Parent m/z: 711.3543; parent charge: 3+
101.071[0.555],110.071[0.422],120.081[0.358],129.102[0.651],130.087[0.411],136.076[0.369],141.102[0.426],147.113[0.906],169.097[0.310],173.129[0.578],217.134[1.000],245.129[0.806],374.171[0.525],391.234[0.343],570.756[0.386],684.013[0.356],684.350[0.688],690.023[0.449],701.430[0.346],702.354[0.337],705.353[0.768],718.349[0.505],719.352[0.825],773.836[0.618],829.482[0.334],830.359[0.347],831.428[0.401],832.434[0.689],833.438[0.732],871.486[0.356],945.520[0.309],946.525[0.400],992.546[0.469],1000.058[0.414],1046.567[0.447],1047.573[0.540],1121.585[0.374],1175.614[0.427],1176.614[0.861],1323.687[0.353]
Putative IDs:
1) EEM[+15.9949]ARHLQEYQDLLNVK [0.90]
Modifications: oxidation on M3
Explained intensity: 35%
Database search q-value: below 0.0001
Neutral mass: 2131.041 Da
Fragment assignments: 147.113 = y1, 705.353 = prec-H2O+++, 129.102 = y1-H2O, 773.836 = b12++, 101.071 = Imm-Q, 992.546 = y8, 690.023 = prec-CH4SO+++, 110.071 = Imm-H, 130.087 = y1-NH3, 570.756 = b9++, 1121.585 = y9, 136.076 = Imm-Y, 701.430 = y6, 829.482 = y7

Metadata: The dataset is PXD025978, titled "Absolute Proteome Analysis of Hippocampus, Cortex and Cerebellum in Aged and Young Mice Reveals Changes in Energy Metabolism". The sample under study is from Mus musculus. Conditions of this sample: strain: C57BL/10J; extract: SDS lysate, MED FASP LysC and trypsin digest. Proteolytic enzyme: trypsin. Acquisition: HCD on Q Exactive HF.